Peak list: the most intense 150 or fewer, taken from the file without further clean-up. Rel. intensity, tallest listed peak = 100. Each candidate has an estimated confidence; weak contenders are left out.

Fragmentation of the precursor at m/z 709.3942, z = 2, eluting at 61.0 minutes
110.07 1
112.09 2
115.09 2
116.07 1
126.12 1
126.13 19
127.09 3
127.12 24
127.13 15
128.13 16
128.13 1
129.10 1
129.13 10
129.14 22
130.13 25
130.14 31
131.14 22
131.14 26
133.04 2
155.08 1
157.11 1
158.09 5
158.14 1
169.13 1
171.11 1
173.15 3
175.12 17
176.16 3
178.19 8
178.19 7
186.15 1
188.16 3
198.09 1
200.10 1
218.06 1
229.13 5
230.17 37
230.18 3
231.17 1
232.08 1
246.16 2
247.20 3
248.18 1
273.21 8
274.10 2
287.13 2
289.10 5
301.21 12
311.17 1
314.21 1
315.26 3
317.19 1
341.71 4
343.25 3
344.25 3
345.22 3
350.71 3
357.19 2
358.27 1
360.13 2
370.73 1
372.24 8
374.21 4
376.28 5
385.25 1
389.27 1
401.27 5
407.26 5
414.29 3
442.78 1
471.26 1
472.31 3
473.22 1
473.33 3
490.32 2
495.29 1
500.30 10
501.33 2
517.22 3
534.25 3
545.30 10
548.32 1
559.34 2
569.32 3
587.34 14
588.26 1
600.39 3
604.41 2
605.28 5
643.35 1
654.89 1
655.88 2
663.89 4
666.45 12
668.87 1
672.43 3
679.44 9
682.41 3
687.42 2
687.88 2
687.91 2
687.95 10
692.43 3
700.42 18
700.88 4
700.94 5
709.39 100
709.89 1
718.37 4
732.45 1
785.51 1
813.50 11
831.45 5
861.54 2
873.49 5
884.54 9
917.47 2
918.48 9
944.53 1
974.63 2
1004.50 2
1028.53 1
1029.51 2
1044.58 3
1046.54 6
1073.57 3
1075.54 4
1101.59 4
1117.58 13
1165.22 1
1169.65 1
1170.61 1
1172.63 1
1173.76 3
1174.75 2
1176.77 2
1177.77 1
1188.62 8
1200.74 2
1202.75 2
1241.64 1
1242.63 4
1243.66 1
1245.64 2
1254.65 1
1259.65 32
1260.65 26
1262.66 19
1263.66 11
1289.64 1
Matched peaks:
- y1+, 175.12
- y2+, 246.16
- y3+, 345.22
- y5+, 545.30
- y9+, 917.47
- y10+, 1004.50
- y11+, 1075.54
- b1+, 343.25
- b2+, 414.29
- b3+, 501.33
- b4+, 600.39
- b5+, 687.42
- b7+, 873.49
- b8+, 944.53
- b9+, 1073.57
- b10+, 1172.63
- y1-H2O+, 157.11
- y1-NH3+, 158.09
- y2-NH3+, 229.13
- y7-H2O++, 357.19
- a1+, 315.26
- a3+, 473.33
- parent-NH3++, 700.88
- parent++, 709.39
- immonium R-NH3, 112.09
- tag ion, 230.17
- reporter ion, 126.12
- reporter ion, 126.13
- reporter ion, 127.12
- reporter ion, 127.13
- reporter ion, 128.13
- reporter ion, 128.13
- reporter ion, 129.13
- reporter ion, 129.14
- reporter ion, 130.13
- reporter ion, 130.14
- reporter ion, 131.14
- reporter ion, 131.14
- tag ion iso1, 231.17
- parent++ iso1, 709.89
Possible identities:
- (+229.16)-LASVSADAEVAR (prob. 99%)
Modifications: a TMT 6/10/11-plex tag on the N-terminus | Precursor mass error: -2.6 ppm | Matched intensity: 49% | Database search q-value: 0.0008 | Stretches of unproven order: A6-D7

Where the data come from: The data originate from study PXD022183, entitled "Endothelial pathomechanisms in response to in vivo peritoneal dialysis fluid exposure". The sample derives from Homo sapiens. Digest: trypsin. Instrument used: Q Exactive. Fragmentation used: HCD.